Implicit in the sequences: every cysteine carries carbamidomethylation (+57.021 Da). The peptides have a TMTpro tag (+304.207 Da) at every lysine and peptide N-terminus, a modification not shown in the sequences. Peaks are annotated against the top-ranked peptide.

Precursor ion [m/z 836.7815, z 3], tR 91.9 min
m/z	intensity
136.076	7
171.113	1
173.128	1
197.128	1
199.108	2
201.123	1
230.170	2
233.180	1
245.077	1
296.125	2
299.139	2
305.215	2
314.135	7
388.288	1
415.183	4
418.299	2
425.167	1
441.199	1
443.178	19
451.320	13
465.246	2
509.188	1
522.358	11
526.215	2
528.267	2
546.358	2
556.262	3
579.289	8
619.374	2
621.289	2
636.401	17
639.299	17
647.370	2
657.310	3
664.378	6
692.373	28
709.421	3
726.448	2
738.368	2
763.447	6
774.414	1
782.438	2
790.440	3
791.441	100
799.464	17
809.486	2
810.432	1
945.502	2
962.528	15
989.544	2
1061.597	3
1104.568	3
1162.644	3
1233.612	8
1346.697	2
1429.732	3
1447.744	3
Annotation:
y1 +K	451.320
y2 +A	522.358
y3 +N	636.401
y4 +Y	799.464
y5 +Y	962.528
y6 +V	1061.597
y7 +T	1162.644
b1 +C	465.246
b2 +N	579.289
b3 +L	692.373
b4 +V	791.441
b6 +PT	989.544
b7 +D	1104.568
b8 +E	1233.612
b9 +I	1346.697
b10 +T	1447.744
y3-NH3	619.374
y4-NH3	782.438
y5-NH3	945.502
b4-NH3	774.414
b10-H2O	1429.732
a3	664.378
a4	763.447
int(PT-CO)	171.113
int(TV-CO)	173.128
int(VP)	197.128
int(PT)	199.108
int(TV)	201.123
int(DE)	245.077
int(PTD-H2O)	296.125
int(PTD)	314.135
int(PTDE)	443.178
int(PTDEI)	556.262
int(PTDEIT)	657.310
Imm-Y	136.076
whole tag	305.215
Proposed peptides: {"CNLVPTDEITVYYNAK": 0.99}
Formula: C100[13C]14H180N22[15N]4O34S; Theoretical neutral mass: 2507.3227 Da; Matched intensity: 84%; Source protein: Isoleucine--tRNA ligase, cytoplasmic (Iars1, F1LS86); Location: 1001-1016; Organism: Rattus norvegicus

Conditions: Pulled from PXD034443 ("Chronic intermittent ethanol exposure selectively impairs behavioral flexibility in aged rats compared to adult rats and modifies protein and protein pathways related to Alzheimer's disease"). The biological source of the sample is Rattus norvegicus. Experimental condition: material: hippocampus; time: young adult (8 weeks old at start); tmt mix: ethanol gavage and water gavage rats; fraction: 3. The digestion used trypsin. The peptides were measured on Q Exactive HF.